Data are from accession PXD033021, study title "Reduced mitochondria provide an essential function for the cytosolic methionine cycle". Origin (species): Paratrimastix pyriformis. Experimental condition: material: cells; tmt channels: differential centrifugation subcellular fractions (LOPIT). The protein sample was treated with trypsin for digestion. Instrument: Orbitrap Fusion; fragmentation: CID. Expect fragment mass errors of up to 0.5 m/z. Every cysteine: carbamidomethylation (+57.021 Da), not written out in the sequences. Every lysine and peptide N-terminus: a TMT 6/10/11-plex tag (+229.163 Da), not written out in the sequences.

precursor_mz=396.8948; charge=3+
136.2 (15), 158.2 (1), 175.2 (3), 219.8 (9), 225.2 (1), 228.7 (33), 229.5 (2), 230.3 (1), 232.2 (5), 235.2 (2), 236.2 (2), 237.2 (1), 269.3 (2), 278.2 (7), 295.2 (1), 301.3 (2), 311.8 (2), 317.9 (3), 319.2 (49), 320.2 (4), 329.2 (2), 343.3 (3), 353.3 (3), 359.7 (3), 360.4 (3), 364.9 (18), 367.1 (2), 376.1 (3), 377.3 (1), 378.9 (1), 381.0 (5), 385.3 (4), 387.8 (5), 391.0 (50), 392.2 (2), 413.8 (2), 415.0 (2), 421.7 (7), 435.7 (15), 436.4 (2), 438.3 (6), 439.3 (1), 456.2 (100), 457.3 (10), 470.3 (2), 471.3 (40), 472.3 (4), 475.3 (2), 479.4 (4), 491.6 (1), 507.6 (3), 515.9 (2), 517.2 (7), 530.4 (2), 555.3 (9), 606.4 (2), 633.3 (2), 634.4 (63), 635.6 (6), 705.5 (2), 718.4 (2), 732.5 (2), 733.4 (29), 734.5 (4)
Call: LQYVHSGR
Posterior probability: 99%
PTMs: only the fixed ones | Elemental formula: C50[13C]4H86N15[15N]O14 | Calculated mass: 1187.6614 Da | Mass error: +1.0 ppm | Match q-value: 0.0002 | Protein: E3 ubiquitin-protein ligase (PAPYR_5673, A0ABQ8UGX6) | Residues: 1899-1906 | Organism: Paratrimastix pyriformis
Fragment ions:
175.2	y1+ +R
232.2	y2+ +G
319.2	y3+ +S
456.2	y4+ +H
228.7	y4++
555.3	y5+ +V
278.2	y5++
718.4	y6+ +Y
359.7	y6++
343.3	b1+ +L
471.3	b2+ +Q
634.4	b3+ +Y
733.4	b4+ +V
435.7	b5++ +H
479.4	b6++ +S
438.3	y4-H2O+
219.8	y4-H2O++
391.0	p-H2O+++
136.2	Imm-Y
439.3	y4-H2O+ M+1
457.3	y4+ M+1
472.3	b2+ M+1
734.5	b4+ M+1